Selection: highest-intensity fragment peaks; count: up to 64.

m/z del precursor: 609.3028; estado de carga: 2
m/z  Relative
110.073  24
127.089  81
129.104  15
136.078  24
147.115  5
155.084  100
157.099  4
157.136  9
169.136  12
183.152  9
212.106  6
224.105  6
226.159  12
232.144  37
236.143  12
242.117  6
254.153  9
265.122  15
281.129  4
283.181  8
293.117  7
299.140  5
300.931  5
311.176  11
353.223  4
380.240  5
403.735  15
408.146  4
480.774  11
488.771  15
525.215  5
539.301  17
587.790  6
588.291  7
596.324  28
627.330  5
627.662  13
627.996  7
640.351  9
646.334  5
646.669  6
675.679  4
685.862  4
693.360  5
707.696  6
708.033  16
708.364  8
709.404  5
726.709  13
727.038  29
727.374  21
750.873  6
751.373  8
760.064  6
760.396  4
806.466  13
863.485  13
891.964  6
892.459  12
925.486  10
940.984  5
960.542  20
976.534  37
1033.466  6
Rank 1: YEDAVHQLDK (0.90)
PTMs: none | Molecular formula: C53H80N14O19 | Theoretical neutral mass: 1216.5724 Da | Explained intensity: 13% | Backbone bonds with an ion: 4 of 9 | Source protein: Endonuclease MutS2 (mutSB, A0A1D2L830) | Protein positions: 716-725 | Observed mass: 1216.591 Da
Peak annotations:
- imm H, 110.07
- y1-H2O, 129.10
- imm Y, 136.08
- y1, 147.12
- a2, 265.12
- b2, 293.12
- b3, 408.15
- y5, 640.35
- y8, 925.49

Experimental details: Recorded for this sample: material: bacterial cells; medium: meat simulation medium; time: exponential growth phase. The proteins were cleaved with trypsin. The measurements used Q Exactive HF-X as the mass spectrometer and HCD for fragmentation.